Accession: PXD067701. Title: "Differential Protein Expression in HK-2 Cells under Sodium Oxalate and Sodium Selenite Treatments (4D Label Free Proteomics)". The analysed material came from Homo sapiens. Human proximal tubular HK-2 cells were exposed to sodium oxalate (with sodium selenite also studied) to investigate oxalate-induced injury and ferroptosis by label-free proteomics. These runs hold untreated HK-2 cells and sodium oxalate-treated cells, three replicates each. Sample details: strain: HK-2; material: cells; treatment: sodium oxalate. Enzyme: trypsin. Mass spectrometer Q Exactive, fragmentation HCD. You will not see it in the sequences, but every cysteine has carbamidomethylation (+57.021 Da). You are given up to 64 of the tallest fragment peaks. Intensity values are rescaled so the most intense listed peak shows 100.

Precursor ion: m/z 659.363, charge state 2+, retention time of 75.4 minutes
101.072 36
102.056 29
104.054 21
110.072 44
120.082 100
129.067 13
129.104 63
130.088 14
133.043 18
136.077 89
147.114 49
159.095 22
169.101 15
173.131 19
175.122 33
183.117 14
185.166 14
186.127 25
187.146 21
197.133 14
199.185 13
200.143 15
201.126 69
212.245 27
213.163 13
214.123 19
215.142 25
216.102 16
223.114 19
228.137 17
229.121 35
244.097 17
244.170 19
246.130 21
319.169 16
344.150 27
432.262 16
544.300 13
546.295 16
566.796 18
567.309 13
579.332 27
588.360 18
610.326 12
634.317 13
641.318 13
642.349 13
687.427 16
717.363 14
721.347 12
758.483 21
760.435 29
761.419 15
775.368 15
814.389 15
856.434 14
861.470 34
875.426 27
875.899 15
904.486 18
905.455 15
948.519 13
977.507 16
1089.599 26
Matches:
  DIDLTTLNISGR (prob. 99%)
Mods: none
Calculated mass: 1316.6936 Da
Source protein: GA-binding protein alpha chain (GABPA, Q06546)
Measured neutral mass: 1316.711 Da
Fragment matches: [(175.12, "y1+"), (201.13, "a2+"), (229.12, "b2+"), (319.17, "y3+"), (344.15, "b3+"), (432.26, "y4+"), (546.30, "y5+"), (641.32, "b6-H2O+"), (642.35, "y6-NH3+"), (760.44, "y7+"), (861.47, "y8+"), (1089.60, "y10+")]